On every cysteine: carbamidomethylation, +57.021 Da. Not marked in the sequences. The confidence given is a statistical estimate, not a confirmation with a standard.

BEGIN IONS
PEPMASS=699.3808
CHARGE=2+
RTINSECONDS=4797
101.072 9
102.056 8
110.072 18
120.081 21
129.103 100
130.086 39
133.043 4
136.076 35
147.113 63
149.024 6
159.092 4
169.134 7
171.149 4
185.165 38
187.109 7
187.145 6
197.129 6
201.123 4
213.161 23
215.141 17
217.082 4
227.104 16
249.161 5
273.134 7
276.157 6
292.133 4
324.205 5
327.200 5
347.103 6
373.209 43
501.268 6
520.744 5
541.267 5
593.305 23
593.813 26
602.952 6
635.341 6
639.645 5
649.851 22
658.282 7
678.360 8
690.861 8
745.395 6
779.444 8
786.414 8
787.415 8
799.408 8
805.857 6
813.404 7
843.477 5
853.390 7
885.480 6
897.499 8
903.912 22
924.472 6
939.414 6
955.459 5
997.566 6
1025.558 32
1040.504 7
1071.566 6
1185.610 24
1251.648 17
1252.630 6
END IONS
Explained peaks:
147.11	y_1
276.16	y_2
373.21	y_3
501.27	y_4
786.41	y_6
885.48	y_7
1071.57	y_8
1185.61	y_9
593.31	y_9²⁺
649.85	y_10²⁺
213.16	b_2
327.20	b_3
897.50	b_7
1025.56	b_8
1251.65	b_10
129.10	y_1-H2O
130.09	y_1-NH3
185.17	a_2
997.57	a_8
690.86	p-NH3²⁺
227.10	internal PE
101.07	imm Q
102.06	imm E
159.09	imm W
593.81	y_9²⁺+i
787.42	y_6+i
Best match: VLNWVREQPEK
Probability: 99%
PTMs: none
Monoisotopic mass: 1396.7463 Da
Precursor mass error: +0.5 ppm

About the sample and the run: The origin of the sample is Homo sapiens. Experimental condition: method: Q Exactive, LC-MS/MS. Digestion was done with trypsin. For these spectra the fragmentation method was HCD.